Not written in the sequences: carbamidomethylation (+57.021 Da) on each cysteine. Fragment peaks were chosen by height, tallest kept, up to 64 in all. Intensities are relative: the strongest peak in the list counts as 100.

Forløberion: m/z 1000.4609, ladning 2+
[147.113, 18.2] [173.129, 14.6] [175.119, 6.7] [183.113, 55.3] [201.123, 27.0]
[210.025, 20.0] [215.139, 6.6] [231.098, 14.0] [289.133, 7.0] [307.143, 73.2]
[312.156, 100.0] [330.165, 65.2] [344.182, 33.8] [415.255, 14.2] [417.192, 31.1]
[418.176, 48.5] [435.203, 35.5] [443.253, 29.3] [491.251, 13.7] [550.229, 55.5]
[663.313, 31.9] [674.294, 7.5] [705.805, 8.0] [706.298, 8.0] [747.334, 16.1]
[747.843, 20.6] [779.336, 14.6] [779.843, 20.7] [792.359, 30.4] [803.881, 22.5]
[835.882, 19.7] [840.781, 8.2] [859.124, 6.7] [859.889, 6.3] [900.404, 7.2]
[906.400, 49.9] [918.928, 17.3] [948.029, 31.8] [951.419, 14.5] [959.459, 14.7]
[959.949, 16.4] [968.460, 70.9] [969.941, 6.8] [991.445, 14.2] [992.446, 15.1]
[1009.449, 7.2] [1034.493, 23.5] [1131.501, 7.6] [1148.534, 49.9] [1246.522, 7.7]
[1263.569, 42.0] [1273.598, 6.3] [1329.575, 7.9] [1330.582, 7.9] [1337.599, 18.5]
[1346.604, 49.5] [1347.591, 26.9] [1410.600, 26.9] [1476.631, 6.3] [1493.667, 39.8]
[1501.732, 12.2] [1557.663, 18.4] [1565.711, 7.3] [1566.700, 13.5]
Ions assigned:
  312.156 b(3)-H2O
  307.143 y(2)
  968.460 parent-CH4SO(2+)
  330.165 b(3)
  550.229 y(4)
  183.113 b(2)-H2O
  906.400 y(7)
  1148.534 y(9)
  1346.604 y(11)-CH4SO
  418.176 y(3)-NH3
  1263.569 y(10)
  1493.667 y(12)-CH4SO
  435.203 y(3)
  344.182 internal-TEL
  663.313 y(5)
  417.192 y(3)-H2O
  792.359 y(6)
  443.253 b(4)
  201.123 b(2)
  1410.600 y(11)
  1034.493 y(8)
  803.881 y(13)-CH4SO(2+)
  779.843 y(12)(2+) iso1
  835.882 y(13)(2+)
  1337.599 b(11)
  1557.663 y(12)
  147.113 y(1)
  747.334 y(12)-CH4SO(2+)
  173.129 a(2)
  779.336 y(12)(2+)
  415.255 a(4)
  991.445 parent-H2O(2+)
  231.098 internal-TE
  491.251 internal-TELF
  705.805 y(11)(2+)
  1246.522 y(10)-NH3
  1131.501 y(9)-NH3
  1565.711 b(13)
  900.404 y(14)(2+)
  289.133 y(2)-H2O
  1273.598 b(11)-CH4SO
Best hit: VTELFM(+15.99)DNKNELDQCK [confident]
Modifications: oxidation on M6
Monoisotopic mass: 1998.9027 Da
Mass error: +2.3 ppm
Intensity explained: 81%
Order taken from the database: V1-T2

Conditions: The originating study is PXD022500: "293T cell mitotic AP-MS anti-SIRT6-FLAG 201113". Origin (species): Homo sapiens. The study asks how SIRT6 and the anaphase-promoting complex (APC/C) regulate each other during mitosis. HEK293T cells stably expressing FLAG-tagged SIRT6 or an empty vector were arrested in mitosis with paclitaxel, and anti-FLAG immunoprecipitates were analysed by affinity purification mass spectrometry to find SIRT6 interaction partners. Enzyme: trypsin. Measured on Q Exactive HF (HCD).